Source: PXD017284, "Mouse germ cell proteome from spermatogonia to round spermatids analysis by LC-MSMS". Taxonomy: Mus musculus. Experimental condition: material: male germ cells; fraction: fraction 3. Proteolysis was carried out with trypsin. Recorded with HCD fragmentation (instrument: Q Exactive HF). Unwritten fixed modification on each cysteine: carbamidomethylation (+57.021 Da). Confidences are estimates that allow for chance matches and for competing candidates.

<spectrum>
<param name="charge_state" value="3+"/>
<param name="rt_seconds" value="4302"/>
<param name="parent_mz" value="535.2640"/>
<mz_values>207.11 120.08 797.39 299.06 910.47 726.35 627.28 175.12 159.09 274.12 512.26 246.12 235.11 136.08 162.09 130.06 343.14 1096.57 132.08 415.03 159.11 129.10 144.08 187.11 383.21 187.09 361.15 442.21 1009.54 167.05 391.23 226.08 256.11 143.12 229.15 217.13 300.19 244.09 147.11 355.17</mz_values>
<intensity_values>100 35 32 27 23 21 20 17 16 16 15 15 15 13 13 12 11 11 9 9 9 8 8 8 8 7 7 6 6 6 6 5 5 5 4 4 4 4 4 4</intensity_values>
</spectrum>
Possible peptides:
1) SFSWSVLAVDEAHR: near certain
Bonds covered: 10 of 13; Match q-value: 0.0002; Source protein: Chromodomain-helicase-DNA-binding protein 1-like (Chd1l, Q9CXF7); Position in protein: 159-172; Organism: Mus musculus; Precursor neutral mass: 1602.770 Da
Explained peaks: 120.08 = immonium F, 159.09 = immonium W, 159.11 = internal SV-CO, 175.12 = y1, 187.11 = internal SV, 207.11 = a2, 235.11 = b2, 246.12 = internal SW-CO, 256.11 = internal SW-H2O, 274.12 = internal SW, 300.19 = internal SVL, 343.14 = internal SWS-H2O, 361.15 = internal SWS, 383.21 = y3, 512.26 = y4, 627.28 = y5, 726.35 = y6, 797.39 = y7, 910.47 = y8, 1009.54 = y9, 1096.57 = y10